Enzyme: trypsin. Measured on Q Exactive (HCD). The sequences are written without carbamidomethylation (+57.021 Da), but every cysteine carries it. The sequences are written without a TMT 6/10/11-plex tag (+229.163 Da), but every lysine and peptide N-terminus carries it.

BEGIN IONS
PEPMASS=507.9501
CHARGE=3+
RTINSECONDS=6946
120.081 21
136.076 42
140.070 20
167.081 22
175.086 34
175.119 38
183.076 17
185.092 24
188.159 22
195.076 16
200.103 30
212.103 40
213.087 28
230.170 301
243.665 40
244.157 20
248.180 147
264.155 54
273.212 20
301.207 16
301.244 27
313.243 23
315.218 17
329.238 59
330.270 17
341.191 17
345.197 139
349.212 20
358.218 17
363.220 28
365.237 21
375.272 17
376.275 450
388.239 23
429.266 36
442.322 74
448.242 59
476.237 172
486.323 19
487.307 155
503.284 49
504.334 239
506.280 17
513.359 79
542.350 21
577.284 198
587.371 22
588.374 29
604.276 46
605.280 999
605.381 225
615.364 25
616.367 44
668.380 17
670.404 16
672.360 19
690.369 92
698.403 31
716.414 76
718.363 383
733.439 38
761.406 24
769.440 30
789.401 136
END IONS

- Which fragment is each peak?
  y1 +K (376.275), y2 +Q (504.334), y3 +T (605.381), y4 +Q (733.439), b1 +D (345.197), b2 +M (476.237), b3 +E (605.280), b4 +I (718.363), b5 +A (789.401), y2-H2O (486.323), y2-NH3 (487.307), y2-NH3 2+ (244.157), y3-H2O (587.371), y4-NH3 (716.414), y4-H2O 2+ (358.218), a2 (448.242), a3 (577.284), a4 (690.369), a5 (761.406), internal-AQ (200.103), tag ion (230.170)

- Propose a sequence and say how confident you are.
  DMEIAQTQK
How sure: very strong, 99%

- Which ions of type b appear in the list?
  b1, b2, b3, b4 and b5.

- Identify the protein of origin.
  Microtubule-associated protein 4 (MAP4, P27816), residues 591 to 599.

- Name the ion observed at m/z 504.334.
  At m/z 504.334 the ion is y2, which denotes the last 2 residues (QK), charge 1+.